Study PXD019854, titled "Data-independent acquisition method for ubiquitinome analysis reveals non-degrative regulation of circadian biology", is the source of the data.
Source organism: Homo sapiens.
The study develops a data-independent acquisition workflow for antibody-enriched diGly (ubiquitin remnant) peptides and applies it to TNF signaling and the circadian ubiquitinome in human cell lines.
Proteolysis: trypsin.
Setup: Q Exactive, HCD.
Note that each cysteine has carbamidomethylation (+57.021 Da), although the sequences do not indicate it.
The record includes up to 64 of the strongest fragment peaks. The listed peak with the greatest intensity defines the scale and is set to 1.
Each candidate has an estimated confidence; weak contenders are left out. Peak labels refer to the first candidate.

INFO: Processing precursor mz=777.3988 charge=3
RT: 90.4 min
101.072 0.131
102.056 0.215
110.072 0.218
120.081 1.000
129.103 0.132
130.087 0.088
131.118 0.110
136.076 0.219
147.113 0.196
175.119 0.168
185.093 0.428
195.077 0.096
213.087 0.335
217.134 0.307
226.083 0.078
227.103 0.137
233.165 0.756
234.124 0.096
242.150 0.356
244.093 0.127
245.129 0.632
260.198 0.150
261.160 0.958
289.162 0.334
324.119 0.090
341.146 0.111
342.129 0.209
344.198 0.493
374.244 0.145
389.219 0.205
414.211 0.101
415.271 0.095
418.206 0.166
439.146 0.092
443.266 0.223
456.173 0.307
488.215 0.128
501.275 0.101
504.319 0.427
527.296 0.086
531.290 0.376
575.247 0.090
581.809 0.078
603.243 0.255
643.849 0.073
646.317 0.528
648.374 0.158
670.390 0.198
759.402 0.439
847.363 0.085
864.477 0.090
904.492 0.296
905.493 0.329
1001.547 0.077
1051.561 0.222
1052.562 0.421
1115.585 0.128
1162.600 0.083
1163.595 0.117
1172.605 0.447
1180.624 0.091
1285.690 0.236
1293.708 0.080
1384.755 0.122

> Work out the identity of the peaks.
175.119 y(1), 289.162 y(2), 418.206 y(3), 531.290 y(4), 646.317 y(5), 759.402 y(6), 1001.547 y(7), 501.275 y(7)^2, 1115.585 y(8), 1172.605 y(9), 1285.690 y(10), 1384.755 y(11), 864.477 y(14)^2, 213.087 b(2), 342.129 b(3), 456.173 b(4), 603.243 b(5), 847.363 b(7), 195.077 b(2)-H2O, 324.119 b(3)-H2O, 439.146 b(4)-NH3, 185.093 a(2), 575.247 a(5), 217.134 internal FP-CO, 226.083 internal EN-H2O, 227.103 internal PE, 244.093 internal EN, 245.129 internal FP, 341.146 internal PEN, 344.198 internal PFV, 414.211 internal GNK(gg), 443.266 internal PFVV, 488.215 internal PENF, 527.296 internal LGNK(gg), 102.056 Imm-E, 120.081 Imm-F

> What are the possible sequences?
DPENFPFVVLGNK(gg)IDLENR [almost certain, 99%]

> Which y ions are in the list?
y1, y2, y3, y4, y5, y6, y7, y8, y9, y10, y11 and y14.

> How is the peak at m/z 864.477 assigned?
The peak at m/z 864.477 is y(14)^2: the last 14 residues (PFVVLGNKIDLENR), charge 2+.